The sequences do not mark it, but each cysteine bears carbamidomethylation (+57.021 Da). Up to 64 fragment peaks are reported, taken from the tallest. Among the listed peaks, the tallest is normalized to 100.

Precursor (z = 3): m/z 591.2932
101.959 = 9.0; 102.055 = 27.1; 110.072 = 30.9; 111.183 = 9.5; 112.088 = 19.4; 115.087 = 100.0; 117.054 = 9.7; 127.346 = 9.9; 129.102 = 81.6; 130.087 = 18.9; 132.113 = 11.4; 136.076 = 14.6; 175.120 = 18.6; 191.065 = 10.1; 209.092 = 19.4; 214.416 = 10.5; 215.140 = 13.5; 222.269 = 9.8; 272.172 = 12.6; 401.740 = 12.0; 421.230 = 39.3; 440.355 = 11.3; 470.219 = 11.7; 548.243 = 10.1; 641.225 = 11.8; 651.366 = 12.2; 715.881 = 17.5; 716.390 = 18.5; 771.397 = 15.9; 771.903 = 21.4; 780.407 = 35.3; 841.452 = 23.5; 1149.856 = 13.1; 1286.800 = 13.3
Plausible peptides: unknown

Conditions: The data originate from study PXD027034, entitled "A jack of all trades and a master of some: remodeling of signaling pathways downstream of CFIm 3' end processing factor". The material is from Homo sapiens. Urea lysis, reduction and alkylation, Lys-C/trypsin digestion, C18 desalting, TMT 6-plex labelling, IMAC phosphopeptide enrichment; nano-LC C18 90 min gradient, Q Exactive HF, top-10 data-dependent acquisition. Sample conditions: material: cultured cells (cell line). Instrument for these spectra: Q Exactive HF.